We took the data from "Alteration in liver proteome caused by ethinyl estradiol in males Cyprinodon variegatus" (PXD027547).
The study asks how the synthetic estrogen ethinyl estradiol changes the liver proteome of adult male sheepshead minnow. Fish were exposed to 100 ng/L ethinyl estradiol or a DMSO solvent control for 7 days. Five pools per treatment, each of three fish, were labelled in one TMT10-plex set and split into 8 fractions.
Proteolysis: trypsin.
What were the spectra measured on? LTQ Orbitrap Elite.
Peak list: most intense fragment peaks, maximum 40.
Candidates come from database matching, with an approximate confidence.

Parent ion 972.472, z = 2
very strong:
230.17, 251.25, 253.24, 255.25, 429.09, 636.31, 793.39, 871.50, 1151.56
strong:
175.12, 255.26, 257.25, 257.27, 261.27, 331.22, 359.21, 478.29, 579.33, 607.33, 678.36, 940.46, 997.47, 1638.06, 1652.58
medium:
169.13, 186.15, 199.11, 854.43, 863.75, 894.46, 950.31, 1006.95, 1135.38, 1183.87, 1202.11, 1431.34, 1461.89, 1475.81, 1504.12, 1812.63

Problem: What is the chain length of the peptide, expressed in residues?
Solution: Peptide length = 15 residues.

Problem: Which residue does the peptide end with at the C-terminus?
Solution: R, that is, arginine.

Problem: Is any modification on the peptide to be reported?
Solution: The answer is yes: a TMT 6/10/11-plex tag on the N-terminus, deamidation on N5 and carbamidomethylation on C11.

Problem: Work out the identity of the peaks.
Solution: 175.12 (y1 +R) | 636.31 (y5) | 1151.56 (y10) | 359.21 (b1 +[TMT6plex]-E) | 607.33 (b3 +FT) | 678.36 (b4 +A) | 793.39 (b5 +N[Deamidated]) | 940.46 (b6 +F) | 997.47 (b7 +G) | 331.22 (a1) | 478.29 (a2) | 579.33 (a3) | 230.17 (whole tag)

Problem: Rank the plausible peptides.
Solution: [TMT6plex]-EFTAN[Deamidated]FGPVDC[Carbamidomethyl]LSTR 99%

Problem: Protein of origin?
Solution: Pyruvate carboxylase (A0A3Q2FYH2), residues 1023 to 1037.